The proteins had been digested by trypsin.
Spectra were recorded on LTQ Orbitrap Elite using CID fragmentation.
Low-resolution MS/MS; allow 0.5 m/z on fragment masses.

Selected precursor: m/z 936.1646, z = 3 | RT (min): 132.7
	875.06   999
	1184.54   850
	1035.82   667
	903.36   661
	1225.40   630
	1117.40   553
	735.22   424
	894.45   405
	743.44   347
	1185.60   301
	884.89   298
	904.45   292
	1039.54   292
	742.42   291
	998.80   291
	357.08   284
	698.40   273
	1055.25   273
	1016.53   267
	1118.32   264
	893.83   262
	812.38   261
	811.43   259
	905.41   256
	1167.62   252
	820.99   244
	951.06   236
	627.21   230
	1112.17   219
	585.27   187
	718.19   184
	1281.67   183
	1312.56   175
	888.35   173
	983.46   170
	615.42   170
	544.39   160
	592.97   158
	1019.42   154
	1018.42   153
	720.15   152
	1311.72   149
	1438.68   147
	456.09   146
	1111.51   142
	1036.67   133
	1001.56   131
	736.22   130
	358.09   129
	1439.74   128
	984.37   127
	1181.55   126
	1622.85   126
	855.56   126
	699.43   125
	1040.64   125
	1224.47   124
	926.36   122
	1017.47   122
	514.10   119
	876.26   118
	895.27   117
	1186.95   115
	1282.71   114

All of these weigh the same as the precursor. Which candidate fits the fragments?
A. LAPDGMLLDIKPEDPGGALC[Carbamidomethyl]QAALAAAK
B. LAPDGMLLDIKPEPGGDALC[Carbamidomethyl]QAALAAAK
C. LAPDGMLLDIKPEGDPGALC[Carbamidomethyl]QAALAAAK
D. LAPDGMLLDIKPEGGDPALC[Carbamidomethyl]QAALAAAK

The answer is D.

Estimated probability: 0.90
Peaks accounted for: 544.39 y6 or y11^2, 585.27 b6, 592.97 y12^2, 615.42 y7, 698.40 b7 or y15-H2O^2, 743.44 y8, 811.43 b8, 875.06 y26^3, 884.89 y18^2, 903.36 y9, 904.45 y9 M+1, 926.36 b9, 998.80 y20^2, 1016.53 y10, 1017.47 y10 M+1, 1039.54 b10, 1040.64 b10 M+1, 1055.25 y21^2, 1111.51 y22^2, 1167.62 b11 or b23^2, 1184.54 y12, 1185.60 y12 M+1, 1281.67 y13-H2O, 1282.71 y13-H2O M+1, 1311.72 y26^2, 1622.85 b16